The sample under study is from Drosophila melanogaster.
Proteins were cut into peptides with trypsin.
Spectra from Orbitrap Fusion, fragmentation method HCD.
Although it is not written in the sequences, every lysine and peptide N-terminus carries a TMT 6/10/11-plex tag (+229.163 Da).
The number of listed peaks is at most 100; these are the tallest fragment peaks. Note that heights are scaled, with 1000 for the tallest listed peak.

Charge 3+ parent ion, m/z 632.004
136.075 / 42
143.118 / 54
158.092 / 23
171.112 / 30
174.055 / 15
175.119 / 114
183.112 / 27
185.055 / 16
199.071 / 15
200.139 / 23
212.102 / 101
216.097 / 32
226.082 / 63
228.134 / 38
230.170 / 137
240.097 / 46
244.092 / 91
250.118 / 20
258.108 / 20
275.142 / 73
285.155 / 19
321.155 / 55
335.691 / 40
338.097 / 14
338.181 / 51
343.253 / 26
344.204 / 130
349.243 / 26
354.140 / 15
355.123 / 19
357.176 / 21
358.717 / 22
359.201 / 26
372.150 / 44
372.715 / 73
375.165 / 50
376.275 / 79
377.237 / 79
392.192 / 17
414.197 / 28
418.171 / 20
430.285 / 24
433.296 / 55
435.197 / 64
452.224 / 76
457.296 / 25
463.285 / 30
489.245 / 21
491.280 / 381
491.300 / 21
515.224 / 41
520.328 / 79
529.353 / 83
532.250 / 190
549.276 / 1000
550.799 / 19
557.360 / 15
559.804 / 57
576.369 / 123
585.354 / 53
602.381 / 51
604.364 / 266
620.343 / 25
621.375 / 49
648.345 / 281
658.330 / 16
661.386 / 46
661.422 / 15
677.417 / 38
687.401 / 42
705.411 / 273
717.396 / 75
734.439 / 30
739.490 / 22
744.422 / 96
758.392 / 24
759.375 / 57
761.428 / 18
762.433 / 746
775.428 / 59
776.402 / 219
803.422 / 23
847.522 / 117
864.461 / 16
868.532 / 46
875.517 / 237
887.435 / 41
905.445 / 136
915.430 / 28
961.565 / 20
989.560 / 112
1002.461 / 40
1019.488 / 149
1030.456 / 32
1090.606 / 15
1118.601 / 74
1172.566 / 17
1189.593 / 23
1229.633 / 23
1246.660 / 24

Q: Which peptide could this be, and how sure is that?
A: FNLTGLNEQVPNYR, near certain, 99%

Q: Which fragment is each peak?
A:
ion	m/z
immonium Y	136.075
int(GL-CO)	143.118
y1-NH3	158.092
int(GL)	171.112
y1	175.119
int(NL-CO)	200.139
int(PN)	212.102
int(NE-CO)	216.097
int(NE-H2O)	226.082
int(NL)	228.134
tag ion	230.170
int(EQ-H2O)	240.097
int(NE)	244.092
int(EQ)	258.108
y4++	275.142
int(GLN)	285.155
y2-NH3	321.155
y2	338.181
a1	349.243
int(NEQ-H2O)	354.140
int(LNE)	357.176
int(NEQ)	372.150
int(PNY)	375.165
b1	377.237
int(GLNE)	414.197
y3-NH3	435.197
y3	452.224
a2	463.285
b2	491.280
y4-NH3	532.250
y4	549.276
a3	576.369
b3	604.364
y5	648.345
a4	677.417
b4-H2O	687.401
b4	705.411
a5	734.439
b5-H2O	744.422
b5	762.433
y6	776.402
a6	847.522
b6	875.517
y7-H2O	887.435
y7	905.445
a7	961.565
b7	989.560
y8-NH3	1002.461
y8	1019.488
a8	1090.606
b8	1118.601
y10-NH3	1172.566
y10	1189.593
b9-NH3	1229.633
b9	1246.660

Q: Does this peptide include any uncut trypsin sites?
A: No missed cleavages.

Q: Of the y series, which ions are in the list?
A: y1, y2, y3, y4, y5, y6, y7, y8 and y10.